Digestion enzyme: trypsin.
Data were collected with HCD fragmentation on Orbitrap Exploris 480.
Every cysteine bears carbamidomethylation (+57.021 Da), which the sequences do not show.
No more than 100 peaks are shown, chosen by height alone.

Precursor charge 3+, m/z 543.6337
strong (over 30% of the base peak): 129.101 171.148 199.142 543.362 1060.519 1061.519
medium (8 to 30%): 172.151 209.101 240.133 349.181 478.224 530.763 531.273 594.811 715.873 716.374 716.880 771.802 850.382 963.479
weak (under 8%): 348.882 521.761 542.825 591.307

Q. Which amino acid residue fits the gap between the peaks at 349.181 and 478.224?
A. It works out to 129.043, which fits glutamate (E) (residue mass 129.043).

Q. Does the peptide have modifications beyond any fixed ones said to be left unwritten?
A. The answer is no.

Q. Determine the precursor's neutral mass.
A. 1627.879 Da, i.e. (m/z − 1.00728) × 3.

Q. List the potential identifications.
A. VVLEKPIGSDLESSR
Estimated probability: 99%

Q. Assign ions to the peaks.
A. 349.181 y3 +SSR, 478.224 y4 +E, 591.307 y5 +L, 850.382 y8 +GSD, 1060.519 y10 +PI, 530.763 y10 2+, 594.811 y11 2+ +K, 715.873 y13 2+ +LE, 199.142 b2 +VV, 521.761 y10-H2O 2+, 171.148 a2, 172.151 a2 isotope, 716.374 y13 2+ isotope, 716.880 y13 2+ 2nd isotope, 1061.519 y10 isotope

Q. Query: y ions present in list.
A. y3, y4, y5, y8, y10, y11 and y13.